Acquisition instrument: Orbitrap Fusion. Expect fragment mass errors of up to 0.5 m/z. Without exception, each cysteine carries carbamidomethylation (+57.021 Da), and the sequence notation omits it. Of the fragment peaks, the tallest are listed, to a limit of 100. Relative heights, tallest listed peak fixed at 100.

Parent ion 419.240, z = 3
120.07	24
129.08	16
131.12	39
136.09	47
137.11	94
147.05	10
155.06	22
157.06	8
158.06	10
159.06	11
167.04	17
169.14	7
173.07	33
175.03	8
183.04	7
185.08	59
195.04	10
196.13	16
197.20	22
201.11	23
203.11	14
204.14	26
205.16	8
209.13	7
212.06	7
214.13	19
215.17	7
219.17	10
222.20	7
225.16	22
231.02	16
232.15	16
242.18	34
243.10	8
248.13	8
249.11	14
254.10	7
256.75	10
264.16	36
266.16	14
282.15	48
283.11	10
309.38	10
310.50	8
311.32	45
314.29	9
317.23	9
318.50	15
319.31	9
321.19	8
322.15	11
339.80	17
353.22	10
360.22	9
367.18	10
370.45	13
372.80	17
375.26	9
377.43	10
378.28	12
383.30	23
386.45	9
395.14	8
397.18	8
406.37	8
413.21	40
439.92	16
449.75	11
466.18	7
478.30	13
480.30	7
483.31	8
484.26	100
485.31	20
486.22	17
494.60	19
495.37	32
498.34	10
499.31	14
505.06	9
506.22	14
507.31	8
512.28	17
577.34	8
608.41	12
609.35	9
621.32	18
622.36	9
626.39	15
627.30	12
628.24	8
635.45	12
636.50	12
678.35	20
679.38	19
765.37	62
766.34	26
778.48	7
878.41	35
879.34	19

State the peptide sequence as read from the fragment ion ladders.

The precursor m/z of 419.240 at charge 3+ translates to a neutral mass of 1254.698 Da.

y series (read from the C-terminus; start 19.018, water plus a proton):
y 185.08: +166.06 = residues not identified by this step
y 282.15: +97.07 = P
y 413.21: +131.06 = M
y 484.26: +71.05 = A
y 621.32: +137.06 = H
y 678.35: +57.03 = G
y 765.37: +87.02 = S
y 878.41: +113.04 = L/I
MH+ exceeds the last y ion by 377.30, corresponding to residues not identified by this step

b series from the N-terminal end, starting value H+ (1.007):
b 378.28: +377.27 = residues not identified by this step
b 635.45: +257.17 = a gap consistent with A + W, or C(+57.02) + P, or E + K/Q, or R + T

So far the sequence reads <377.27>LSGHAMP<166.06>, with masses in place of the unread parts. L stands for leucine or isoleucine, which have the same mass.

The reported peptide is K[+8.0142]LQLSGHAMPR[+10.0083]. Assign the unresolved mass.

377.27 = K[+8.0142]LQ (calculated 377.252)
166.06 = R[+10.0083] (calculated 166.109)
Calculated mass 1254.699 Da; observed 1254.698 Da.

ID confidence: 0.99
Peak labels:
mz,ion
185.08,y1
282.15,y2
413.21,y3
484.26,y4
621.32,y5
311.32,y5^2+
678.35,y6
339.80,y6^2+
765.37,y7
383.30,y7^2+
878.41,y8
439.92,y8^2+
378.28,b3
635.45,b6
264.16,y2-H2O
395.14,y3-H2O
466.18,y4-H2O
360.22,b3-H2O
222.20,a2
485.31,y4 isotope
622.36,y5 isotope
766.34,y7 isotope
879.34,y8 isotope